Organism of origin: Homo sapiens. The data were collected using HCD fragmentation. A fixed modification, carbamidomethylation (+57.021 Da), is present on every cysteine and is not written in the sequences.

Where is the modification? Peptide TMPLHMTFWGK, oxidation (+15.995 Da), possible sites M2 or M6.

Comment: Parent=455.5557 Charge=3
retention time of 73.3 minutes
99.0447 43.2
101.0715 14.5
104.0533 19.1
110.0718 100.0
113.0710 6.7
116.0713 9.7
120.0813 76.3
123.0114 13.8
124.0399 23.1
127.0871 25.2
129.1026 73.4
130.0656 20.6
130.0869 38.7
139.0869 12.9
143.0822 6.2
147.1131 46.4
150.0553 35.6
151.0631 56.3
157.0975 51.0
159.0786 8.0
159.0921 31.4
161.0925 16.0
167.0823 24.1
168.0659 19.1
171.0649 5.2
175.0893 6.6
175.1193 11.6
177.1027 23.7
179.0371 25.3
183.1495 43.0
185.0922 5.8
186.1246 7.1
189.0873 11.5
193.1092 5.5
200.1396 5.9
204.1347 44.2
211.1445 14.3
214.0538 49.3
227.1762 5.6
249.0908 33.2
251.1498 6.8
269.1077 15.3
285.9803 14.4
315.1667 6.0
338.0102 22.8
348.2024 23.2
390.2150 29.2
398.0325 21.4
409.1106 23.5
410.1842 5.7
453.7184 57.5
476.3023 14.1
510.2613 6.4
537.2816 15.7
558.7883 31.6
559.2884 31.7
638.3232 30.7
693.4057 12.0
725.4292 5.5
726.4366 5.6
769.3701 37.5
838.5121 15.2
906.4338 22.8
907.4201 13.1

The site turns out to be M2: TM(ox)PLHMTFWGK. b2 at 249.0908, y7^2+ at 453.7184 and y6 at 769.3701 can be matched with the modification on M2, but not with it on M6.

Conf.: 99%
Fragment annotation: 104.0533 is Imm-M, 110.0718 is Imm-H, 120.0813 is Imm-F, 129.1026 is y1-18, 130.0869 is y1-17, 147.1131 is y1, 159.0921 is Imm-W, 183.1495 is internal-PL-28, 185.0922 is b2-64, 186.1246 is y2-18, 204.1347 is y2, 211.1445 is internal-PL, 249.0908 is b2, 251.1498 is internal-LH, 269.1077 is internal-HM, 348.2024 is internal-PLH, 390.2150 is y3, 453.7184 is y7^2+, 510.2613 is y8^2+, 537.2816 is y4, 558.7883 is y9^2+, 559.2884 is y9^2+ isotope, 769.3701 is y6, 906.4338 is y7